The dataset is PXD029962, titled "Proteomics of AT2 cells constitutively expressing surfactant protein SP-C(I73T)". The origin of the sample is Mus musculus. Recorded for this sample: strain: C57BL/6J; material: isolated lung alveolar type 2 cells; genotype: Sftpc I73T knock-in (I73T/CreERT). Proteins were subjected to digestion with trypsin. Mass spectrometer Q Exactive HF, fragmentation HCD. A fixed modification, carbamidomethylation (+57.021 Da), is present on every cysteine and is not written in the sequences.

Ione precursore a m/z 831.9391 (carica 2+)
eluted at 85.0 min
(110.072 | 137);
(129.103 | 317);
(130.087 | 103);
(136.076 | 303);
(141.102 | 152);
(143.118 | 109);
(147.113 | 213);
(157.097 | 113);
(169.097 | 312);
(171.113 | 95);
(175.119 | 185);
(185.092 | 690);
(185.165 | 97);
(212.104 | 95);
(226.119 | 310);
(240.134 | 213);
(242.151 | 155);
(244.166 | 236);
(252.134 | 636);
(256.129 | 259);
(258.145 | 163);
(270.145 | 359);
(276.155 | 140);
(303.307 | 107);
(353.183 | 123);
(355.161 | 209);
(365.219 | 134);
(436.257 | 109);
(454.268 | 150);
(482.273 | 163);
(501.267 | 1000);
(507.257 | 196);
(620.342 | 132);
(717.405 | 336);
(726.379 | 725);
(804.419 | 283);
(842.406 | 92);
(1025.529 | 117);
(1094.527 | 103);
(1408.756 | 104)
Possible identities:
  (ac)-AAAPATLALDPQPQEK: 0.99
Theoretical neutral mass: 1661.8625 Da
Mass error: +0.7 ppm
Explained intensity: 69%
Cleavages seen: 8 of 15
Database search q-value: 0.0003
Protein: Rab GTPase-binding effector protein 2 (Rabep2, Q91WG2)
Residues whose order the peaks leave open: A1-A2, A5-L7, A8-D10, P11-Q12, P13-Q14
Peak identities: 129.103 is y1-H2O, 130.087 is y1-NH3, 141.102 is int AP-CO, 147.113 is y1, 157.097 is a2, 169.097 is int AP, 185.092 is b2, 226.119 is int PQ, 240.134 is int AAP, 252.134 is int PAT-H2O, 256.129 is b3, 258.145 is y2-H2O, 270.145 is int PAT, 276.155 is y2, 353.183 is b4, 355.161 is int PQE, 454.268 is int PATLA, 501.267 is y4, 507.257 is b6-H2O, 726.379 is y6, 1025.529 is y9